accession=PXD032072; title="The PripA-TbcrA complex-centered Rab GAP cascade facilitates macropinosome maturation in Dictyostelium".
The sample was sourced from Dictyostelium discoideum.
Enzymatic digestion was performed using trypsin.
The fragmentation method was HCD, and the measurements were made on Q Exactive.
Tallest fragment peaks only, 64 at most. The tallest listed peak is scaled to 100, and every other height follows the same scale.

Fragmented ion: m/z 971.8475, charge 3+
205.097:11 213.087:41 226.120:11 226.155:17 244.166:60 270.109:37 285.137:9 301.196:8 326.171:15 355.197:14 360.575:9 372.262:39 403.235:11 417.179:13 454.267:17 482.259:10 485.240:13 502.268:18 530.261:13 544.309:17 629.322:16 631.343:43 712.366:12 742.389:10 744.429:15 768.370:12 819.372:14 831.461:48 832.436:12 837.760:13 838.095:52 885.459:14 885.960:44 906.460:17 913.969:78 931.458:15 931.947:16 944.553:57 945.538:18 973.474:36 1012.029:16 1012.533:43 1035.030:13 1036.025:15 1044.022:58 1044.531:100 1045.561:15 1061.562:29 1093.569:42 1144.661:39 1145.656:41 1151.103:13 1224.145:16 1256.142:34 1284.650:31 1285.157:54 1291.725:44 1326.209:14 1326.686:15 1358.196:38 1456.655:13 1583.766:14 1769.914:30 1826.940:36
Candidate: VVFGPDLVM[+15.9949]LGPDEHFTVLSLSGDKPK (firm)
Precursor mass error: +7.3 ppm; Intensity explained: 69%; Cleavages seen: 16 of 26; Neutral mass: 2912.521 Da
Labelled peaks: 244.166 [y2 +PK]; 372.262 [y3 +K]; 544.309 [y5 +GD]; 631.343 [y6 +S]; 744.429 [y7 +L]; 831.461 [y8 +S]; 944.553 [y9 +L]; 1144.661 [y11 +TV]; 1291.725 [y12 +F]; 1769.914 [y16]; 885.459 [y16++]; 1826.940 [y17 +G]; 913.969 [y17++]; 1044.022 [y19++ +M[+15.9949]L]; 1093.569 [y20++ +V]; 1256.142 [y23++ +PDL]; 1284.650 [y24++ +G]; 1358.196 [y25++ +F]; 403.235 [b4]; 226.155 [y2-H2O]; 1012.029 [y19-CH4SO++]; 1035.030 [y19-H2O++]; 1061.562 [y20-CH4SO++]; 1224.145 [y23-CH4SO++]; 1326.686 [b25-H2O++]; 205.097 [int FG]; 213.087 [int PD]; 270.109 [int GPD]; 285.137 [int HF]; 326.171 [int PDL]; 417.179 [int FGPD]; 1044.531 [y19++ M+1]; 1145.656 [y11 M+1]; 1285.157 [y24++ M+1]